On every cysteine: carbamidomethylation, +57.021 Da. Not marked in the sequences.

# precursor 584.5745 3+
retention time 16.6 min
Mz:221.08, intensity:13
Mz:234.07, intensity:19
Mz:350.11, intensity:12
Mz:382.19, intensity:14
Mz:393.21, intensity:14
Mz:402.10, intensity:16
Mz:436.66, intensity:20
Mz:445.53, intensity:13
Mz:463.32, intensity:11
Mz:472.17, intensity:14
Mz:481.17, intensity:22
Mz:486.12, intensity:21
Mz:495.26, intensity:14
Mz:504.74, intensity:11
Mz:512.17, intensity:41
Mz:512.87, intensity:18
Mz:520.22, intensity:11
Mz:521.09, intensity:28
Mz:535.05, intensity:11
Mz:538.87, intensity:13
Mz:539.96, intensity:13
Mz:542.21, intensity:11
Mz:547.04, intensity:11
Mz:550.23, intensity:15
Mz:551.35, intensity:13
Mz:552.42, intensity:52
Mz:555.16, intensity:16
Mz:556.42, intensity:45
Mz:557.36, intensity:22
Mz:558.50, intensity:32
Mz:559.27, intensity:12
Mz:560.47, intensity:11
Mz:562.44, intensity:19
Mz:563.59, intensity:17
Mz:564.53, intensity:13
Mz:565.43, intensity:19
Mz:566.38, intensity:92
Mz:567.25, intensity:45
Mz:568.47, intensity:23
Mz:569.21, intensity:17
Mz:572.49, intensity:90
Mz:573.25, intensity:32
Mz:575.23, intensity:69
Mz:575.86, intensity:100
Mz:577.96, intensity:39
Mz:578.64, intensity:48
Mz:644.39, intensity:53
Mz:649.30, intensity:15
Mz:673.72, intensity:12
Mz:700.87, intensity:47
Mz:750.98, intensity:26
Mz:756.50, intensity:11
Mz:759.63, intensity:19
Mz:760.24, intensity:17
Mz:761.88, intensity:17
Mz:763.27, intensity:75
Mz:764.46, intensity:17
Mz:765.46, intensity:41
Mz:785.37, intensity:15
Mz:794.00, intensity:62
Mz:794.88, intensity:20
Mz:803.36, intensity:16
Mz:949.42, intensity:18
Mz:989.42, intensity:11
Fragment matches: y2 = 234.07 | y5 = 521.09 | y6 = 649.30 | y7 = 763.27 | y7++ = 382.19 | y9 = 949.42 | b4 = 542.21 | b6++ = 402.10 | b7++ = 445.53 | b8 = 989.42 | b8++ = 495.26 | b11++ = 673.72 | b6-H2O = 785.37 | b13-H2O++ = 750.98 | b9++ or y14+++ = 552.42 | b6 or b14++ = 803.36 | precursor-H2O+++ = 578.64 | y7 isotope = 764.46
Ranking:
#1 PCHFCTSVNQDGDSK: 99%
PTMs: only the fixed ones; Formula: C70H106N22O27S2; Monoisotopic mass: 1750.7039 Da; Precursor error: -1.3 ppm; Share of listed intensity explained: 25%; Observed mass: 1750.702 Da; Peptide ends: one end was not made by the enzyme; Residues the ladder does not order: P1-F4, C5-T6, G12-D13, S14-K15

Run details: Instrument = Orbitrap Fusion ETD; fragmentation = CID. Fragments were measured at unit resolution, so match them within 0.5 m/z. No biological sample was used; the peptides were synthesised.